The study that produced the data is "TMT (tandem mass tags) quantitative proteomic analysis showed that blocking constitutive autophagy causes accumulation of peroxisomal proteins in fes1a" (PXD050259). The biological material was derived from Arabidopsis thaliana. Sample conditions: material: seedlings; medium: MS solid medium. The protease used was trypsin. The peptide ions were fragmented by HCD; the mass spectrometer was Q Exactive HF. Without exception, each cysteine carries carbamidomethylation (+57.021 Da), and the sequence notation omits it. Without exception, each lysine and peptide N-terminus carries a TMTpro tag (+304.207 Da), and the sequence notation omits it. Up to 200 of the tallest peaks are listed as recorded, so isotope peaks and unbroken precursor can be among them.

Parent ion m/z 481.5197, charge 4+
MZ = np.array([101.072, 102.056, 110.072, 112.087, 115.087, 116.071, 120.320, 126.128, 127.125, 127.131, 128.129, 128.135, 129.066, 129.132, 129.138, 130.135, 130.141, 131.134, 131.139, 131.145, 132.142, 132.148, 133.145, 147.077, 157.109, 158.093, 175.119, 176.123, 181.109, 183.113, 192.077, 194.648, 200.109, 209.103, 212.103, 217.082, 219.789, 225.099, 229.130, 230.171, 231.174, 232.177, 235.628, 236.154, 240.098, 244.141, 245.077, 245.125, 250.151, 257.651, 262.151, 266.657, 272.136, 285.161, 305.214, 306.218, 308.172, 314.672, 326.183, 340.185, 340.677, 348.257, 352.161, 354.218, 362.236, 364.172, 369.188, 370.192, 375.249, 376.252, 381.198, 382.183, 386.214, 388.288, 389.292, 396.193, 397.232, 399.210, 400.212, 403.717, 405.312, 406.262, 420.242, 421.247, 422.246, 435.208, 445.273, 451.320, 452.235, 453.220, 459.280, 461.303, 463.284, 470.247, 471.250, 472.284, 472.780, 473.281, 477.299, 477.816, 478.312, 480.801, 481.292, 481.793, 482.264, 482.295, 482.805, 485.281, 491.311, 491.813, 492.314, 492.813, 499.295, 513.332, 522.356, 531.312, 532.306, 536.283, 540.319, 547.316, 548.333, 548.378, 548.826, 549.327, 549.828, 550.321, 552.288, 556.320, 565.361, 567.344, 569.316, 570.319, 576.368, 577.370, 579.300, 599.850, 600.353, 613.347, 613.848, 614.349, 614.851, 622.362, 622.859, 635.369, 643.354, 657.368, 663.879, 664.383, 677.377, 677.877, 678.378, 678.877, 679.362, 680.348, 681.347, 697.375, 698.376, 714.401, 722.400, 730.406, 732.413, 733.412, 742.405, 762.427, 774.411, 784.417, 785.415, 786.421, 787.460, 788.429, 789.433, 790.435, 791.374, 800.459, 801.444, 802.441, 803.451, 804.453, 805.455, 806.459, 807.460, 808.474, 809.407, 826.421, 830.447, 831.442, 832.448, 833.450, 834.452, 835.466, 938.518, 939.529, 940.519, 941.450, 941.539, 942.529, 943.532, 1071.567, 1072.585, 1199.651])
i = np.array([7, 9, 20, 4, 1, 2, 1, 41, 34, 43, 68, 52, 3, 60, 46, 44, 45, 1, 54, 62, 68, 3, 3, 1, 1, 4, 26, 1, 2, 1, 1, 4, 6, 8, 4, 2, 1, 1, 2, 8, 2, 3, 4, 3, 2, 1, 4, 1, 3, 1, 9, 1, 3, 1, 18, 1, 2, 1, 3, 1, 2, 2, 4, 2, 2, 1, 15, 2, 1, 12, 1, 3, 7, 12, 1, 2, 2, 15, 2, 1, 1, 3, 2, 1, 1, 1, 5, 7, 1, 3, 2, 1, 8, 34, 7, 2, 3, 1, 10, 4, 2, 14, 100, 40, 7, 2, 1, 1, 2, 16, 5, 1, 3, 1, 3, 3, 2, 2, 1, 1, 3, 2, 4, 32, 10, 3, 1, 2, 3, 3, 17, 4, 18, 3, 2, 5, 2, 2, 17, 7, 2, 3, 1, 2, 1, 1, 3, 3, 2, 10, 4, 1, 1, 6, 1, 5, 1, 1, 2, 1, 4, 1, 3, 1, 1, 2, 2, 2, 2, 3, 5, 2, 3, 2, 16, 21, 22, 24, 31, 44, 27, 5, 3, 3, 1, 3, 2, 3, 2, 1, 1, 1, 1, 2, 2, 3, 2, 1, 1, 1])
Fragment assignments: 101.072 [Imm-Q] | 102.056 [Imm-E] | 110.072 [Imm-H] | 112.087 [Imm-R-NH3] | 126.128 [tag reporter] | 127.125 [tag reporter] | 127.131 [tag reporter] | 128.129 [tag reporter] | 128.135 [tag reporter] | 129.132 [tag reporter] | 129.138 [tag reporter] | 130.135 [tag reporter] | 130.141 [tag reporter] | 131.134 [tag reporter] | 131.139 [tag reporter] | 131.145 [tag reporter] | 132.142 [tag reporter] | 132.148 [tag reporter] | 133.145 [tag reporter] | 157.109 [y1-H2O] | 158.093 [y1-NH3] | 175.119 [y1] | 176.123 [y1 isotope] | 200.109 [y3 2+] | 235.628 [y4 2+] | 244.141 [y2-H2O] | 245.125 [y2-NH3] | 262.151 [y2] | 285.161 [y5 2+] | 305.214 [whole tag] | 306.218 [whole tag isotope] | 308.172 [int VAH] | 340.185 [y6-H2O 2+] | 340.677 [y6-NH3 2+] | 348.257 [a1] | 376.252 [b1] | 381.198 [y3-H2O] | 382.183 [y3-NH3] | 399.210 [y3] | 400.212 [y3 isotope] | 445.273 [b2-H2O] | 452.235 [y4-H2O] | 453.220 [y4-NH3] | 463.284 [b2] | 470.247 [y4] | 471.250 [y4 isotope] | 491.813 [b4 2+] | 492.314 [b4 2+ isotope] | 492.813 [b4 2+ 2nd isotope] | 532.306 [b3-H2O] | 540.319 [b5-H2O 2+] | 549.327 [b5 2+] | 549.828 [b5 2+ isotope] | 550.321 [b3] | 552.288 [y5-NH3] | 569.316 [y5] | 570.319 [y5 isotope] | 613.848 [b6 2+] | 614.349 [b6 2+ isotope] | 614.851 [b6 2+ 2nd isotope] | 635.369 [int SKD] | 677.377 [int KDE] | 677.877 [b7 2+] | 678.378 [b7 2+ isotope] | 678.877 [b7 2+ 2nd isotope] | 679.362 [y6-H2O] | 680.348 [y6-NH3] | 681.347 [y6-NH3 isotope] | 697.375 [y6] | 698.376 [y6 isotope] | 722.400 [int SSKD] | 774.411 [y11 2+] | 826.421 [y7] | 941.450 [y8]
Match: ASSKDEQVAHSR
Estimated confidence: 0.99
Modified residues: only the fixed ones
Molecular formula: C68[13C]14H137N21[15N]4O27
Theoretical neutral mass: 1922.0467 Da
Error: +1.6 ppm
Explained intensity: 60%
Backbone bonds with an ion: 11 of 11
Precursor neutral mass: 1922.050 Da
Order not fixed by the main ion series: none